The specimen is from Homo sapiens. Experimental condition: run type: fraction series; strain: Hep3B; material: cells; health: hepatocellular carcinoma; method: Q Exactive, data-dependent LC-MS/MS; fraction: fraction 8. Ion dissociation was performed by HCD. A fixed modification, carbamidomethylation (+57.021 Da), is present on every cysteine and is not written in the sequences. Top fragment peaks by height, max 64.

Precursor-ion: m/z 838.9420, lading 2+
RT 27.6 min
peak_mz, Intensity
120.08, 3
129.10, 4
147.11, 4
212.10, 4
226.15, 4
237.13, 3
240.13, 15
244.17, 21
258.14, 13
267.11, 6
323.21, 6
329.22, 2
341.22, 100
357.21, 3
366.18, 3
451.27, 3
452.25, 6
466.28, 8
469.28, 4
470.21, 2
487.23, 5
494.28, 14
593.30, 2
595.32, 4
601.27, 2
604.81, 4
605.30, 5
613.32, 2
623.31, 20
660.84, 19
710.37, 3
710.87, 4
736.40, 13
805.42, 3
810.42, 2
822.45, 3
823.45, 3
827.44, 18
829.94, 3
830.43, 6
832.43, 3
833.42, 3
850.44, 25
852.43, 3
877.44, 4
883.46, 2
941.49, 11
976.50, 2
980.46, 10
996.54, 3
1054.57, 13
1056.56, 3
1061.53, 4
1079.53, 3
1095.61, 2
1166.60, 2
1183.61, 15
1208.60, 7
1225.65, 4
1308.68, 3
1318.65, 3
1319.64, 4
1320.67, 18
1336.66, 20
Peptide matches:
* GSIVHELNPNFQPPK	very high, 99%
Chemical formula: C76H117N21O22; Monoisotopic mass: 1675.8682 Da; Error: +0.7 ppm; Intensity explained: 85%; Backbone bonds with an ion: 11 of 14; Protein: Asparagine--tRNA ligase, cytoplasmic (NARS1, O43776); Residues: 371-385; Precursor neutral mass: 1675.869 Da; Stretches of unproven order: G1-I3, P9-N10
Peak assignments: 341.22 -> y3 | 850.44 -> b8 | 244.17 -> y2 | 1336.66 -> b12 | 623.31 -> b6 | 660.84 -> y11++ | 827.44 -> y7 | 1320.67 -> y11 | 1183.61 -> y10 | 240.13 -> b3-H2O | 736.40 -> b7 | 1054.57 -> y9 | 258.14 -> b3 | 941.49 -> y8 | 1208.60 -> b11 | 452.25 -> y4-NH3 | 267.11 -> int HE | 323.21 -> y3-H2O | 830.43 -> precursor-NH3++ | 487.23 -> int PNFQ | 605.30 -> b6-H2O | 1319.64 -> b12-NH3 | 147.11 -> y1 | 212.10 -> int NP | 595.32 -> a6 | 710.87 -> y12++ M+1 | 129.10 -> y1-H2O | 1061.53 -> b10 | 604.81 -> b11++ | 226.15 -> y2-H2O | 469.28 -> y4 | 451.27 -> y4-H2O | 357.21 -> b4 | 833.42 -> b8-NH3 | 710.37 -> y12++ | 237.13 -> int VH | 366.18 -> int VHE | 120.08 -> F immonium | 823.45 -> a8 M+1 | 829.94 -> precursor-H2O++ | 822.45 -> a8 | 1318.65 -> b12-H2O | 832.43 -> b8-H2O | 329.22 -> a4 | 1166.60 -> y10-NH3